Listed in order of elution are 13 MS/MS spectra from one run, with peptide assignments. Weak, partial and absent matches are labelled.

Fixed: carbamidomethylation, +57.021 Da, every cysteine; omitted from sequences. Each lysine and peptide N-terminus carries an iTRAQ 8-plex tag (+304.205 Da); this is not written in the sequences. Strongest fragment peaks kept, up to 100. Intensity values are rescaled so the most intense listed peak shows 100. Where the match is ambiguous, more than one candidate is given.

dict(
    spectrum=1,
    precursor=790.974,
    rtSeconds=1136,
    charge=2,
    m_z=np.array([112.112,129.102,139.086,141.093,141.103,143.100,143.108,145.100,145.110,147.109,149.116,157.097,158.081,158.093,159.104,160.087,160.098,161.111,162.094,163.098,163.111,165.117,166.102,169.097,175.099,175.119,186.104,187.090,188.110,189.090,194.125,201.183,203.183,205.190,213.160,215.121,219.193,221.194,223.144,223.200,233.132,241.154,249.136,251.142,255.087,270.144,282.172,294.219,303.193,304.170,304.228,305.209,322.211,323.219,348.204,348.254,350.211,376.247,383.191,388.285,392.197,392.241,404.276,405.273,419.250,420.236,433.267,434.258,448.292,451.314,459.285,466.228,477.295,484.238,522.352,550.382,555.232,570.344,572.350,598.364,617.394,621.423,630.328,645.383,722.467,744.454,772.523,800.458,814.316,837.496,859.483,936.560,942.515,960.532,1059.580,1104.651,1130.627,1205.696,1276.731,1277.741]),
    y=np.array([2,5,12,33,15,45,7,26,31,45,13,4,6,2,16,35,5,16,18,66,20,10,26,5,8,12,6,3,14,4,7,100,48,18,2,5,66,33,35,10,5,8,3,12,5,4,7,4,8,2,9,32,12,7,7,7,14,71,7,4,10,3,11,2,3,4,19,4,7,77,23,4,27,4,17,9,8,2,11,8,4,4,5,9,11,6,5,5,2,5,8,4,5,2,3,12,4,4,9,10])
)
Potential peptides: {"ATPAVN[Deamidated]TVAK": 0.99}
Elemental formula: C56[13C]14H121N17[15N]2O21; Monoisotopic mass: 1579.9395 Da; Bond coverage: 8 of 9; Protein: Carbonic anhydrase (MAE_36580, B0JNQ0); Protein positions: 245-254
Peaks accounted for:
mz,ion
270.14,internal-TPA
305.21,tag ion
348.25,a1
376.25,b1
383.19,internal-PAVN[Deamidated]
419.25,y5²⁺
451.31,y1
459.29,b2-H2O
477.30,b2
484.24,internal-PAVN[Deamidated]T
522.35,y2
621.42,y3
645.38,b4
722.47,y4
744.45,b5
837.50,y5
859.48,b6
936.56,y6
942.52,b7-H2O
960.53,b7
1104.65,y8
1130.63,b9
1205.70,y9

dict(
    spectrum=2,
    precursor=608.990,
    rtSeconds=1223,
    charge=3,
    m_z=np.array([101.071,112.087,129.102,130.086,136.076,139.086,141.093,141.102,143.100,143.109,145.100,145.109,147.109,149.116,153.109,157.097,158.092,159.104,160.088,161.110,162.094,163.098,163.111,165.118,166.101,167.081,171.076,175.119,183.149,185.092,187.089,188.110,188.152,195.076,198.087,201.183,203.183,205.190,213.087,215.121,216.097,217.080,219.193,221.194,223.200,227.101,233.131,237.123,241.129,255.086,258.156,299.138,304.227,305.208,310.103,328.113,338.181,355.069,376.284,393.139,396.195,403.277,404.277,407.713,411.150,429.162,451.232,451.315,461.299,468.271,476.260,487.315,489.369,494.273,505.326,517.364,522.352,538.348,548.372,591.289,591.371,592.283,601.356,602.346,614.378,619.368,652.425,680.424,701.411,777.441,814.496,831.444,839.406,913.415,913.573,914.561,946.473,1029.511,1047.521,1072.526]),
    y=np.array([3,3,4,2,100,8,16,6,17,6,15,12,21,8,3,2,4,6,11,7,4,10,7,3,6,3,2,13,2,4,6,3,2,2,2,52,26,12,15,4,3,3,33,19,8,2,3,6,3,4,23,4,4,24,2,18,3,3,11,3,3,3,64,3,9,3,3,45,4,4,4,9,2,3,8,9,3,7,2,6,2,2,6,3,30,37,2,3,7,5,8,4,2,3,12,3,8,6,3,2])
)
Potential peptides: {"VTNPDDTYYK isolated at M+1": 0.99}
Elemental formula: C68[13C]14H126N18[15N]2O26; Monoisotopic mass: 1822.9563 Da; Bond coverage: 8 of 9; Protein: DUF3252 domain-containing protein (MAE_61760, B0JKE4); Protein positions: 10-19
Peaks accounted for:
mz,ion
136.08,imm Y
305.21,tag ion
328.11,internal-PDD
376.28,a1
404.28,b1
429.16,internal-PDDT
451.32,y1
487.32,b2-H2O
505.33,b2
591.37,a3
601.36,b3-H2O
602.35,b3-NH3
614.38,y2
619.37,b3
777.44,y3
831.44,b5
946.47,b6
1029.51,b7-H2O
1047.52,b7

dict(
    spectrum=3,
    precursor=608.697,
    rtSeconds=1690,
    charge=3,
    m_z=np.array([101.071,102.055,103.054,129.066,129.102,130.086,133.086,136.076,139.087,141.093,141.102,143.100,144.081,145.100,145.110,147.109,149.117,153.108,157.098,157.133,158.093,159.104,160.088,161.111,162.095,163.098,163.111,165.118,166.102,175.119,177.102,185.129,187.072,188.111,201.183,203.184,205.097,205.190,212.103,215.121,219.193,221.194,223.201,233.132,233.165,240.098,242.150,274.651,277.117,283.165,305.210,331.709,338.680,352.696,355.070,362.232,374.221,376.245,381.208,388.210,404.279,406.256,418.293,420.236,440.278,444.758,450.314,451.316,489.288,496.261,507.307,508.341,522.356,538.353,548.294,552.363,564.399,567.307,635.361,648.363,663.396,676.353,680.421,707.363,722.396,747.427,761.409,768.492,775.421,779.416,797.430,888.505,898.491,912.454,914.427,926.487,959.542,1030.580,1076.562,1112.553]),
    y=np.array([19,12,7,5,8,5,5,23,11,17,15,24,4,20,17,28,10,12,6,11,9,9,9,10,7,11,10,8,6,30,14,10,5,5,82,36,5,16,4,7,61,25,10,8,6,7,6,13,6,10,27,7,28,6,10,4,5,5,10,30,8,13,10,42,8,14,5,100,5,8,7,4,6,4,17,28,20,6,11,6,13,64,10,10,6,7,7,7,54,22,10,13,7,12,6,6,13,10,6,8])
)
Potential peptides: {"DQQVIAALQTK isolated at M+1": 0.99}
Elemental formula: C66[13C]14H139N21[15N]2O24; Monoisotopic mass: 1822.0774 Da; Bond coverage: 10 of 10; Protein: Deoxyribodipyrimidine photo-lyase (phrA, B0JQ77); Protein positions: 110-120
Peaks accounted for:
mz,ion
101.07,imm Q
305.21,tag ion
331.71,y3-H2O²⁺
420.24,b1
451.32,y1
548.29,b2
552.36,y2
648.36,a3
663.40,y3-NH3
676.35,b3
680.42,y3
747.43,a4
775.42,b4
888.51,b5
959.54,b6
1030.58,b7

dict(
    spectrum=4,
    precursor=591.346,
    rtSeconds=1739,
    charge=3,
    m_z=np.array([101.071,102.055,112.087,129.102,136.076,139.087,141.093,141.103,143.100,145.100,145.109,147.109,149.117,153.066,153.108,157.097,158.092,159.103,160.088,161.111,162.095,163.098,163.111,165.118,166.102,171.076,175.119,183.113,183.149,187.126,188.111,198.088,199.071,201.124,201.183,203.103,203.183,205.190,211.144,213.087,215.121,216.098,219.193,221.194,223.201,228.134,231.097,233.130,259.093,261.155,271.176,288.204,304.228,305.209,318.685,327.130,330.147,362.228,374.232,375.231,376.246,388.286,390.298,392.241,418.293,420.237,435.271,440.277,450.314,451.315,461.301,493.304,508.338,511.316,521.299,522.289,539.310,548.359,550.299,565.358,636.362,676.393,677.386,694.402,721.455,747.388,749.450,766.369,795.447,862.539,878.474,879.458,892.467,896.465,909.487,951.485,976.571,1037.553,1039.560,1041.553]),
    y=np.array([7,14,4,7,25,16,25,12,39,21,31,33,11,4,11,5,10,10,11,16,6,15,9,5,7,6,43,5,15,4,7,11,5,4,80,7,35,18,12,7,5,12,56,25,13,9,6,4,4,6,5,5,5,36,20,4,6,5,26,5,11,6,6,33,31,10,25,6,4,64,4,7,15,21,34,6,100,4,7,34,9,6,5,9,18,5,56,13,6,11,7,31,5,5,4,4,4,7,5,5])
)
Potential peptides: {"SFPLLNTENK isolated at M+1": 0.99}
Elemental formula: C66[13C]14H131N19[15N]2O23; Monoisotopic mass: 1770.0137 Da; Bond coverage: 9 of 9; Protein: Dienelactone hydrolase (MAE_53760, B0JYG0); Protein positions: 288-297
Peaks accounted for:
mz,ion
102.06,imm E
305.21,tag ion
392.24,b1
451.32,y1
511.32,a2
521.30,b2-H2O
539.31,b2
565.36,y2
636.36,b3
676.39,y3-H2O
694.40,y3
721.46,a4
749.45,b4
795.45,y4
892.47,y5-NH3
909.49,y5
976.57,b6

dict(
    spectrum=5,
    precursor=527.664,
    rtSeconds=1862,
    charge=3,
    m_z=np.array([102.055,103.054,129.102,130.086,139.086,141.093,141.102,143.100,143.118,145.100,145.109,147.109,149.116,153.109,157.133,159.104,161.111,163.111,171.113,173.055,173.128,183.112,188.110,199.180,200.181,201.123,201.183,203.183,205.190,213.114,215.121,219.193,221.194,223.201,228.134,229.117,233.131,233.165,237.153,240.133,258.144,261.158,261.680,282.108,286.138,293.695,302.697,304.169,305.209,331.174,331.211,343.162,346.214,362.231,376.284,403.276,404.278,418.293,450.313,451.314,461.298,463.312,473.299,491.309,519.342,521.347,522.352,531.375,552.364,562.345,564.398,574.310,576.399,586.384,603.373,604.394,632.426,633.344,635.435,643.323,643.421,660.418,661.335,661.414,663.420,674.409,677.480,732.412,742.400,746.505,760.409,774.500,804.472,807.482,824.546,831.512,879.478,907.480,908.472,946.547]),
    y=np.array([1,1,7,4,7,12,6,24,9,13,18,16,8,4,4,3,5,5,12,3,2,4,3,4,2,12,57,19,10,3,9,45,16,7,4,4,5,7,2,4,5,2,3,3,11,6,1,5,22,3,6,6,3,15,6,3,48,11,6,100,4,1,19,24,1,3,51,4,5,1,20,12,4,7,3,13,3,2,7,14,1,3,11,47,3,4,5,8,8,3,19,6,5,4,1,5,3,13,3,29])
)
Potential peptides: {"VSLGLGDLAK": 0.99}
Elemental formula: C57[13C]14H125N17[15N]2O20; Monoisotopic mass: 1579.9759 Da; Bond coverage: 9 of 9; Protein: Photosystem II extrinsic protein V (psbV, B0JSW0); Protein positions: 78-87; Cleavage: one end was not made by the enzyme
Peaks accounted for:
mz,ion
228.13,internal-GLG
240.13,internal-SLG-H2O
258.14,internal-SLG
261.68,y2²⁺
286.14,internal-LGD
305.21,tag ion
376.28,a1
404.28,b1
451.31,y1
463.31,a2
473.30,b2-H2O
491.31,b2
522.35,y2
576.40,a3
586.38,b3-H2O
604.39,b3
635.44,y3
661.41,b4
746.51,a5
774.50,b5
807.48,y5
831.51,b6
946.55,b7

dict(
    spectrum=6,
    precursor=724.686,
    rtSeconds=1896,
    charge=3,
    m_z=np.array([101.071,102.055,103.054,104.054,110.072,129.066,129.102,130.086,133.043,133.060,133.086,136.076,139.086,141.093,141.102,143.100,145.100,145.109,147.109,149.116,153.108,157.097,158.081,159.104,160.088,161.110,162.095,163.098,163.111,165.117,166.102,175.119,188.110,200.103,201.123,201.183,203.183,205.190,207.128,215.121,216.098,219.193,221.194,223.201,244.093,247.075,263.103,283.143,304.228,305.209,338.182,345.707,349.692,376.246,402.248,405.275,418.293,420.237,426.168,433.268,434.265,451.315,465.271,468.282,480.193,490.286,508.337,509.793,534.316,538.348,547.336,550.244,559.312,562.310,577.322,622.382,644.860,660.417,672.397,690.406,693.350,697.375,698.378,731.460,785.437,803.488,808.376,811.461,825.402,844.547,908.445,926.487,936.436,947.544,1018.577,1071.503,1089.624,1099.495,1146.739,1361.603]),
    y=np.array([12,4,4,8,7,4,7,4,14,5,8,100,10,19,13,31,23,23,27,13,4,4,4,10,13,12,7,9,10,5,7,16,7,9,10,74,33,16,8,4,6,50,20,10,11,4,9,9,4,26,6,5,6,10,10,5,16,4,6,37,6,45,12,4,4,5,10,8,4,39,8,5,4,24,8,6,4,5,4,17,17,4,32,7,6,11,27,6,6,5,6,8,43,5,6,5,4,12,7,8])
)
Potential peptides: {"QEMN[Deamidated]QYFDLCSK": 0.98}
Elemental formula: C80[13C]14H146N22[15N]2O30S2; Monoisotopic mass: 2171.0489 Da; Bond coverage: 11 of 11; Protein: Phycobiliprotein ApcE (apcE, B0JW16); Protein positions: 622-633
Peaks accounted for:
mz,ion
101.07,imm Q
102.06,imm E
104.05,imm M
133.04,imm C(cam)
136.08,imm Y
305.21,tag ion
349.69,y3²⁺
405.28,a1
433.27,b1
451.32,y1
534.32,a2
538.35,y2
562.31,b2
693.35,b3
698.38,y3
808.38,b4
811.46,y4
908.45,a5
926.49,y5
936.44,b5
1071.50,a6
1099.50,b6
1361.60,b8

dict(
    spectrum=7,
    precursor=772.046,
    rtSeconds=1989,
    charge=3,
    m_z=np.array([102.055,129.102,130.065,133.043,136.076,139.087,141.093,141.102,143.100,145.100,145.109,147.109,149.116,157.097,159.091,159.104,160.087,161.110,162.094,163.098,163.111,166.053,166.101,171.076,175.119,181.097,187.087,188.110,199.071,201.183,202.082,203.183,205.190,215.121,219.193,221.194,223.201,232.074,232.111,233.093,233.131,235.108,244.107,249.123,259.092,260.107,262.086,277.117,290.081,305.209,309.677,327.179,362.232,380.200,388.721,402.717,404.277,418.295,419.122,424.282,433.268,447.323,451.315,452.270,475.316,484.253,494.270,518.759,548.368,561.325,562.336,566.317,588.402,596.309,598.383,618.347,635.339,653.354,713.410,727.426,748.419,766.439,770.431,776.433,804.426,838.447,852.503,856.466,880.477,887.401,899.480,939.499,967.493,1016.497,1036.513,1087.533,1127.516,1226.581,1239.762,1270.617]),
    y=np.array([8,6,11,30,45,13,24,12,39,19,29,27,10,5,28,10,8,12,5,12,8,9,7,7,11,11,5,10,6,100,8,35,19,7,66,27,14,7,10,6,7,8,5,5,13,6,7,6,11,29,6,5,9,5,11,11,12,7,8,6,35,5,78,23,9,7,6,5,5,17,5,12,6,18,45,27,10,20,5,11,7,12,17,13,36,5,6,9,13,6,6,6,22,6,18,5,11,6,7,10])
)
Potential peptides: {"QQGWYCVACEEFK isolated at M+1": 0.99}
Elemental formula: C89[13C]14H153N25[15N]2O29S2; Monoisotopic mass: 2312.1179 Da; Bond coverage: 12 of 12; Protein: Methionine--tRNA ligase (metS, B0JSE9); Protein positions: 127-139
Peaks accounted for:
mz,ion
102.06,imm E
133.04,imm C(cam)
136.08,imm Y
159.09,imm W
305.21,tag ion
419.12,internal-CEE
433.27,b1
451.32,y1
561.33,b2
598.38,y2
618.35,b3
727.43,y3
776.43,a4
804.43,b4
856.47,y4
939.50,a5
967.49,b5
1016.50,y5
1087.53,y6
1127.52,b6
1226.58,b7

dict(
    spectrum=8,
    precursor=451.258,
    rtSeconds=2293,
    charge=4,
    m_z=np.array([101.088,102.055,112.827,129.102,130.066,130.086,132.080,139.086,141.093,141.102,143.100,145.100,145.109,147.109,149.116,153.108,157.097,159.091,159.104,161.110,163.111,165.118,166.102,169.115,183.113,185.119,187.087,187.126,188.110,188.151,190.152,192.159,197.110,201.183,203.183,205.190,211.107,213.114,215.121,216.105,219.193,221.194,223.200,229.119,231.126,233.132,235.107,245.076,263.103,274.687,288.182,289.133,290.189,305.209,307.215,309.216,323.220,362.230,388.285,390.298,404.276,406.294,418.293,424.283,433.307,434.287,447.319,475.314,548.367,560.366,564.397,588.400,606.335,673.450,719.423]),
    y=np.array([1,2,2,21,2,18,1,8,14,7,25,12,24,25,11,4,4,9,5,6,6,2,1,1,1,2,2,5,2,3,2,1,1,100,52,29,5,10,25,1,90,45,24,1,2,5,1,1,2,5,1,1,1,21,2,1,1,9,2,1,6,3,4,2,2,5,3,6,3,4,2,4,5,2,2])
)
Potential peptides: unidentified

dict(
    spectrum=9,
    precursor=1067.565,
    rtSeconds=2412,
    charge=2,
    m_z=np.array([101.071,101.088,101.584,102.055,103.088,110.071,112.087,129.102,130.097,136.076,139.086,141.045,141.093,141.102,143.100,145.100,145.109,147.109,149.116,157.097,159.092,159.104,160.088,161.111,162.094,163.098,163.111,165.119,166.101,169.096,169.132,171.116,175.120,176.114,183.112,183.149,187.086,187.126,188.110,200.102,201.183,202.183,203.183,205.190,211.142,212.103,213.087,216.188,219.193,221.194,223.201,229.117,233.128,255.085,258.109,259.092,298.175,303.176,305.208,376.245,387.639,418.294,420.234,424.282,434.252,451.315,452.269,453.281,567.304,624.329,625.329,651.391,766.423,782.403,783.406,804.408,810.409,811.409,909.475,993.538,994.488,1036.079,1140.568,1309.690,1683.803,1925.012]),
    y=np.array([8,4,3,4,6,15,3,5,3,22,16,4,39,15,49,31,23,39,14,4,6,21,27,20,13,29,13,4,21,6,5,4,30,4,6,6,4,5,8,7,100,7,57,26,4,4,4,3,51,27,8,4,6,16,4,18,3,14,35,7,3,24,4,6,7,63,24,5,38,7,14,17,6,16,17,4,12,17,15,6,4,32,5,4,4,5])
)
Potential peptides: {"FDGWVTELNDAEK isolated at M+2": 0.80, "none of these": 0.20}
Peaks accounted for:
mz,ion
102.06,imm E
159.09,imm W
424.28,a1
451.32,y1
567.30,b2
624.33,b3
625.33,b3 13C
651.39,y3
766.42,y4
783.41,y11²⁺
810.41,b4
811.41,b4 13C
909.48,b5
993.54,y6

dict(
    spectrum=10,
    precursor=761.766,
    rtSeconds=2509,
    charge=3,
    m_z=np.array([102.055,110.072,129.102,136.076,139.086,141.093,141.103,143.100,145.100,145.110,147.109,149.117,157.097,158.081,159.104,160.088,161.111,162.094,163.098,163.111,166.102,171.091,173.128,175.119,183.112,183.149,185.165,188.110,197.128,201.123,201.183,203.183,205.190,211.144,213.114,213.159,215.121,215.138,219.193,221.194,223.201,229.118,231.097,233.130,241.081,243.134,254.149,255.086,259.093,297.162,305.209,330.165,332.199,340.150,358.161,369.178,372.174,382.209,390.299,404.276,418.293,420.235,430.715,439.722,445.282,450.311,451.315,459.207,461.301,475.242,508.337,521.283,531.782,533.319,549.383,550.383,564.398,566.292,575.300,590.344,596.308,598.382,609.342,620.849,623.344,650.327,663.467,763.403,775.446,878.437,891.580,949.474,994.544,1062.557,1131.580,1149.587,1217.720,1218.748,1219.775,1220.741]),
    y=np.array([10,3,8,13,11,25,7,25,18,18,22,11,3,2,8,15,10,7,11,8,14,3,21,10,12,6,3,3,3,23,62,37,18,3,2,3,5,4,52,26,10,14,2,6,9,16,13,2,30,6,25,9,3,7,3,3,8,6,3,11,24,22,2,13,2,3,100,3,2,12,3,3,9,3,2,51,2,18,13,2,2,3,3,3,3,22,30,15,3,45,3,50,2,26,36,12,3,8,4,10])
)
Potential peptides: {"DTELDALSLEEVIVK isolated at M+1": 0.99}
Elemental formula: C87[13C]14H172N22[15N]2O34; Monoisotopic mass: 2281.2878 Da; Bond coverage: 12 of 14; Protein: Superoxide dismutase (sodB, B0JGF5); Protein positions: 45-59
Peaks accounted for:
mz,ion
102.06,imm E
305.21,tag ion
330.17,internal-SLE
340.15,internal-ELD-H2O
358.16,internal-ELD
372.17,internal-LEE
420.24,b1
451.32,y1
459.21,internal-TELD
521.28,b2
550.38,y2
650.33,b3
663.47,y3
763.40,b4
878.44,b5
891.58,y5
949.47,b6
1062.56,b7
1131.58,b8-H2O
1149.59,b8
1220.74,y8

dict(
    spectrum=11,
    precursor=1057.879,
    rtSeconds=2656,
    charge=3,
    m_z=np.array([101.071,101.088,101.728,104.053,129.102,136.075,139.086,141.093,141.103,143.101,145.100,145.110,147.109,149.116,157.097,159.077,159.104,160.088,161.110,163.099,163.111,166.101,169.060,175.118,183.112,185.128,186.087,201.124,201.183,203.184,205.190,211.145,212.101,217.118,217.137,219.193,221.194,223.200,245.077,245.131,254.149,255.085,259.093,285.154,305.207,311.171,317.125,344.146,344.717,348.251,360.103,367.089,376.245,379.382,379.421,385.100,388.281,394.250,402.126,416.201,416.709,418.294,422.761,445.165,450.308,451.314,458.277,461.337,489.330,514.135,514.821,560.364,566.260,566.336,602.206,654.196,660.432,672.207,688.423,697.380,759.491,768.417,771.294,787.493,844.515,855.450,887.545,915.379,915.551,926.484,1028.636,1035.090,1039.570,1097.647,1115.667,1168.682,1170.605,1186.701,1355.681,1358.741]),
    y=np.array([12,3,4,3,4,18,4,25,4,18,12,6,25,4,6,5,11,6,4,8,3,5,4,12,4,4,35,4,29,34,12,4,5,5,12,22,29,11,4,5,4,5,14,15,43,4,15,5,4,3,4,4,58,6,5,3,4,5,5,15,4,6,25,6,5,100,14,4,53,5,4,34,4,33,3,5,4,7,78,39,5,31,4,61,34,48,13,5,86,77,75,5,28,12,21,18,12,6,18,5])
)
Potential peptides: {"AIAQVGAISAGNDDEVGQMIASAMDK isolated at M+1": 0.70, "AIAQVGAISAGN[Deamidated]DDEVGQMIASAMDK": 0.30}
The 1 Da shift has two readings: isotope or deamidation.
Protein: Chaperonin GroEL (groEL1, B0JUI2); Protein positions: 142-167
Peaks accounted for, assuming the first:
mz,ion
101.07,imm Q
104.05,imm M
129.10,internal-VG-CO
157.10,internal-VG
159.08,internal-SA
183.11,internal-IS-H2O
185.13,internal-IA
186.09,internal-GQ
201.12,internal-IS
217.14,internal-MI-CO
245.08,internal-DE
245.13,internal-MI
285.15,internal-QVG
317.13,internal-GQM
348.25,a1
360.10,internal-DDE
376.25,b1
451.31,y1
461.34,a2
489.33,b2
560.36,b3
566.34,y2
660.43,a4
688.42,b4
697.38,y3
768.42,y4
787.49,b5
844.52,b6
855.45,y5
915.55,b7
926.48,y6
1028.64,b8
1039.57,y7
1097.65,b9-H2O
1115.67,b9
1168.68,b10-H2O
1170.61,y8
1186.70,b10
1355.68,y10

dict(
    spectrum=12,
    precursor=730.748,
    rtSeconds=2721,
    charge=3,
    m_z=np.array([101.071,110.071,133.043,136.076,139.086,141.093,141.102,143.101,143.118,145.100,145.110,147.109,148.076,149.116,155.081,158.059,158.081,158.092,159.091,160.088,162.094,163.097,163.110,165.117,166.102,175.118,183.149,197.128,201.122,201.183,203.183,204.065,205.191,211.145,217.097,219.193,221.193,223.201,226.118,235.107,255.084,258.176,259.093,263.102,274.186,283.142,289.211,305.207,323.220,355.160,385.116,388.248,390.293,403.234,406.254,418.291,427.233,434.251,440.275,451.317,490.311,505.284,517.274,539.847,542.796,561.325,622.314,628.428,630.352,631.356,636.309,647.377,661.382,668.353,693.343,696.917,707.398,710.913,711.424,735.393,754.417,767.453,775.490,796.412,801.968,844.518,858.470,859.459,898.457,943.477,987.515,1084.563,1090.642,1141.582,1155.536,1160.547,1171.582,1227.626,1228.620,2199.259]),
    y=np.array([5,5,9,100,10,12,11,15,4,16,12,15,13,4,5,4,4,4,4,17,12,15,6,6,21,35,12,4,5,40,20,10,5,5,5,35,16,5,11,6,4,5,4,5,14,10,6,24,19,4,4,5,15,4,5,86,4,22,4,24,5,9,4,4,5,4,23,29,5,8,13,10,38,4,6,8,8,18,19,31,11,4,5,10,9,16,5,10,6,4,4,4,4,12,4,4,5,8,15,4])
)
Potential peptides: {"LPLFSVSGPQ[Deamidated]EVLNEVR isolated at M+1": 0.80, "LPLFSVSGPQEVLNEVR isolated at M+2": 0.05}
The 1 Da shift has two readings: isotope or deamidation.
Protein: Ribulose bisphosphate carboxylase small subunit (rbcS, B0JVL6); Protein positions: 58-74
Peaks accounted for, assuming the first:
mz,ion
158.09,y1-NH3
175.12,y1
274.19,y2
403.23,y3
418.29,b1
517.27,y4
542.80,y9²⁺
628.43,b3
630.35,y5
631.36,y5 13C
711.42,y6-H2O
775.49,b4
844.52,b5-H2O
858.47,y7
987.52,y8
1084.56,y9
1141.58,y10
1228.62,y11

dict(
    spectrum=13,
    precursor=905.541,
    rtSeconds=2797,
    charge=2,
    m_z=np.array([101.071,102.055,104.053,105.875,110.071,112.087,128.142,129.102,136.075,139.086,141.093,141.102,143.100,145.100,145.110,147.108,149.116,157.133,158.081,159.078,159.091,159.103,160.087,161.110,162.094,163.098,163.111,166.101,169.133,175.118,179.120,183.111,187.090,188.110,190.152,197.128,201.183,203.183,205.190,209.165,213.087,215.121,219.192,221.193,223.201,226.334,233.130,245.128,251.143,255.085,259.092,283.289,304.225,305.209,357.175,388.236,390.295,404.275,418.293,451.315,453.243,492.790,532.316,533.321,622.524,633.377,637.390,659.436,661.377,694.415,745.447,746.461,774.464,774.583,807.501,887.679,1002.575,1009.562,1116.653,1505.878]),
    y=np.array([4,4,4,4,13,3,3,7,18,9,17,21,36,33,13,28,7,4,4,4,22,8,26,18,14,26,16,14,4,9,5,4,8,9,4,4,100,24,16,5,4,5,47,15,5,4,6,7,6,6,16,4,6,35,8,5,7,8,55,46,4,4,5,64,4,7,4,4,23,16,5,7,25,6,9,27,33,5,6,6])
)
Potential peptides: {"IDQLLDLGWK isolated at M+1": 0.99}
Elemental formula: C70[13C]14H137N19[15N]2O22; Monoisotopic mass: 1808.0657 Da; Bond coverage: 8 of 9; Protein: NAD(P)H-quinone oxidoreductase subunit 1 (ndhA, B0JHQ5); Protein positions: 337-346
Peaks accounted for:
mz,ion
101.07,imm Q
159.09,imm W
305.21,tag ion
357.18,internal-DQL
390.30,a1
418.29,b1
451.32,y1
533.32,b2
633.38,a3
637.39,y2
661.38,b3
694.42,y3
774.46,b4
807.50,y4
1002.58,b6

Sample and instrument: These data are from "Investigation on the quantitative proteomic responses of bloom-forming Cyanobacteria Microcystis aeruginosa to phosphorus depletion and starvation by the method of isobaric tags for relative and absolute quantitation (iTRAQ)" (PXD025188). Derived from Microcystis aeruginosa. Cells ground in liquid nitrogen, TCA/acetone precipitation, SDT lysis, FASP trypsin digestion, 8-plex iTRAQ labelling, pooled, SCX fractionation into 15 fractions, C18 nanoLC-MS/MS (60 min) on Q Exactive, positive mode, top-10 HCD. Conditions of this sample: strain: FACHB-905; material: cells; medium: BG-11 with varied phosphorus; time: 7 days; mixed conditions: phosphorus 5.4 mg/L (2 replicates), 0.054 mg/L (3 replicates), 0 mg/L (3 replicates); fraction: SCX fraction 6. Proteins were digested with trypsin. Data were collected with HCD fragmentation on Q Exactive HF.